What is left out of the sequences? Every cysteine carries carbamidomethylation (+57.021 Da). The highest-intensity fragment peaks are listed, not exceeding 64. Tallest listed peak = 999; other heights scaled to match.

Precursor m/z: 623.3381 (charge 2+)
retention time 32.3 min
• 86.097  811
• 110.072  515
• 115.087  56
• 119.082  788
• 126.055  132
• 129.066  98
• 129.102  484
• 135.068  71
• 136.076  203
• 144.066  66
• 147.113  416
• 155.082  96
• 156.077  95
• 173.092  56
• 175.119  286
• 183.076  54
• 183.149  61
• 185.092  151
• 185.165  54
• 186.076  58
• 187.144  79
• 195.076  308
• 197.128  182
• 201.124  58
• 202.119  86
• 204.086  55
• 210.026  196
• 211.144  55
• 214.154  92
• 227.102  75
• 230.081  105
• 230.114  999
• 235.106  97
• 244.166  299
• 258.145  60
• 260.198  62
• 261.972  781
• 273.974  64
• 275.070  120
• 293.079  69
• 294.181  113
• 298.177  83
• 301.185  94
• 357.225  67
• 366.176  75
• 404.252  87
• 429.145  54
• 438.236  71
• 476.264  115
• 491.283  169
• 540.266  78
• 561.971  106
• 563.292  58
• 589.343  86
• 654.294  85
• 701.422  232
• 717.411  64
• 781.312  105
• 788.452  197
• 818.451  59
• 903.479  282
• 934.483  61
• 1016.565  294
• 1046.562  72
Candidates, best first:
1) TQIDSPLSGTVK | very strong
Modified residues: none
Monoisotopic mass: 1244.6612 Da
Precursor error: +0.3 ppm
Share of listed intensity explained: 38%
Backbone bonds with an ion: 7 of 11
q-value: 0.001
Organism: Canis lupus
Precursor neutral mass: 1244.662 Da
Order not shown by the fragments: T1-Q2, P6-L7, G9-V11
Explained peaks: 86.097 L/I immonium; 129.102 y1-H2O; 147.113 y1; 202.119 a2; 230.114 b2; 258.145 internal LSG; 298.177 internal SPL; 404.252 y4; 491.283 y5; 701.422 y7; 788.452 y8; 903.479 y9; 1016.565 y10

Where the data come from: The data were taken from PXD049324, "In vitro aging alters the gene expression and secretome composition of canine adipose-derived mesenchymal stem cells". Taxonomy: Canis lupus familiaris. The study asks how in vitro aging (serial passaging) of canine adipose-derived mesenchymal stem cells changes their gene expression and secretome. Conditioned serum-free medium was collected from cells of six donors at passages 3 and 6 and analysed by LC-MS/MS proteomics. Experimental condition: strain: adipose-derived mesenchymal stem cells; material: secretome (conditioned culture medium); health: healthy donor; medium: serum-free DMEM low glucose, 48 h; extract: TCA/deoxycholate protein precipitation, trypsin digest. The protein sample was treated with trypsin for digestion. MS instrument: Q Exactive Plus.